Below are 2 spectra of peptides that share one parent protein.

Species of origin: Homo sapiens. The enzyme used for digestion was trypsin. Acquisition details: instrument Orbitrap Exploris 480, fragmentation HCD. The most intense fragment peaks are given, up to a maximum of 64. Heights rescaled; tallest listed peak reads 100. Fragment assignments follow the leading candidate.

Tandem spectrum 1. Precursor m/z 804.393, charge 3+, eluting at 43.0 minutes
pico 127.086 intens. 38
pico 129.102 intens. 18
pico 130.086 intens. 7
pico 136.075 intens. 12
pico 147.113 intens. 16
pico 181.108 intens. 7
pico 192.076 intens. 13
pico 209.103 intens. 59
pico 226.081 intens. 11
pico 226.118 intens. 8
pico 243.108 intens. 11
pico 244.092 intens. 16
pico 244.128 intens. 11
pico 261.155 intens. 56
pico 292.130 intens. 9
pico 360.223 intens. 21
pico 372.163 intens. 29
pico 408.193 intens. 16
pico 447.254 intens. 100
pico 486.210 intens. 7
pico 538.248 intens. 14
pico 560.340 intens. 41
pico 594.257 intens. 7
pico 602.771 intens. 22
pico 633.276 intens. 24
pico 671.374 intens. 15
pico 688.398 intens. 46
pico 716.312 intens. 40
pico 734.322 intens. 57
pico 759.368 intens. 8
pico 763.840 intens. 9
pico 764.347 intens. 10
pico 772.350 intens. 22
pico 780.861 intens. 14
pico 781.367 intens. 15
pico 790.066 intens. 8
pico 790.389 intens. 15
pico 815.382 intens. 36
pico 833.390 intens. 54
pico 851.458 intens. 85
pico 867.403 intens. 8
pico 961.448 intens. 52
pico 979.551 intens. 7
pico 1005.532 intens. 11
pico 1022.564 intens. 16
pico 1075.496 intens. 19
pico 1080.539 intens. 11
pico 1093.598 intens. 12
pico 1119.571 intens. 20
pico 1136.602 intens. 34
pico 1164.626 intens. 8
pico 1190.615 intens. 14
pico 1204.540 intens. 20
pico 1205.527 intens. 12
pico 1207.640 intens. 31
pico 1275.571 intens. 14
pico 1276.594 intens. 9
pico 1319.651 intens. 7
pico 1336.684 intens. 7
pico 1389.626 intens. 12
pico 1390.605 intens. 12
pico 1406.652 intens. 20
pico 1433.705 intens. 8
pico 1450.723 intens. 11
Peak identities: [(147.113, "y1"), (261.155, "y2"), (360.223, "y3"), (447.254, "y4"), (560.340, "y5"), (688.398, "y6"), (851.458, "y7"), (1022.564, "y8"), (1136.602, "y9"), (1207.640, "y10"), (1336.684, "y11"), (1450.723, "y12"), (209.103, "b2"), (372.163, "b3"), (486.210, "b5"), (633.276, "b6"), (734.322, "b7"), (833.390, "b8"), (961.448, "b9"), (1075.496, "b10"), (538.248, "b10 2+"), (1204.540, "b11"), (602.771, "b11 2+"), (1275.571, "b12"), (1389.626, "b13"), (780.861, "b14 2+"), (129.102, "y1-H2O"), (130.086, "y1-NH3"), (244.128, "y2-NH3"), (671.374, "y6-NH3"), (1005.532, "y8-NH3"), (1119.571, "y9-NH3"), (1190.615, "y10-NH3"), (1319.651, "y11-NH3"), (1433.705, "y12-NH3"), (716.312, "b7-H2O"), (815.382, "b8-H2O"), (408.193, "b8-H2O 2+"), (594.257, "b11-NH3 2+"), (772.350, "b14-NH3 2+"), (181.108, "a2"), (226.081, "int. NE-H2O"), (243.108, "int. QN"), (244.092, "int. NE"), (292.130, "int. YQ"), (136.075, "imm. Y"), (781.367, "b14 2+ M+1")]
Top candidate: AHYGGFTVQNEANK(+43.01)YQISVNK, probability 90%

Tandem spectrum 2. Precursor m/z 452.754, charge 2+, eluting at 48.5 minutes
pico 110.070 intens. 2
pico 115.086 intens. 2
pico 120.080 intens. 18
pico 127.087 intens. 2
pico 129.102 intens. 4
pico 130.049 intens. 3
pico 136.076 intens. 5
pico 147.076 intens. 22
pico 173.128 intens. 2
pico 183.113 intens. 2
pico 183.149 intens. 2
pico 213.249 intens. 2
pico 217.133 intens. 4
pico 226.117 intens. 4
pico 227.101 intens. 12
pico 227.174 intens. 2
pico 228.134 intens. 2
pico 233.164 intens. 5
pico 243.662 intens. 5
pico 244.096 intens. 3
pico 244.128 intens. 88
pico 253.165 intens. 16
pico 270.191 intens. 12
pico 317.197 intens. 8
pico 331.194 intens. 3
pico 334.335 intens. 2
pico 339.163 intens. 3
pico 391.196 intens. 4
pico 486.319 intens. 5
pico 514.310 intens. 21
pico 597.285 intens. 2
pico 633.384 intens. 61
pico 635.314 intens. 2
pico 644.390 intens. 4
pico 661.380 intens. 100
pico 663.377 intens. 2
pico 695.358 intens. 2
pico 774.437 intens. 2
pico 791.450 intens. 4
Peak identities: [(147.076, "y1"), (244.128, "y2"), (391.196, "y3"), (635.314, "y5"), (270.191, "b2"), (514.310, "b4"), (661.380, "b5"), (331.194, "b5 2+"), (130.049, "y1-NH3"), (226.117, "y2-H2O"), (227.101, "y2-NH3"), (253.165, "b2-NH3"), (486.319, "a4"), (633.384, "a5"), (120.080, "imm. F")]
Top candidate: IRPFFPQ, probability 95%

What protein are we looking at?
Fibrinogen beta chain (FGB, P02675).

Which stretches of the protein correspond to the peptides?
AHYGGFTVQNEANKYQISVNK (354-374), IRPFFPQ (484-490).

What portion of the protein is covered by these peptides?
Together they cover 28 out of 491 residues (6%).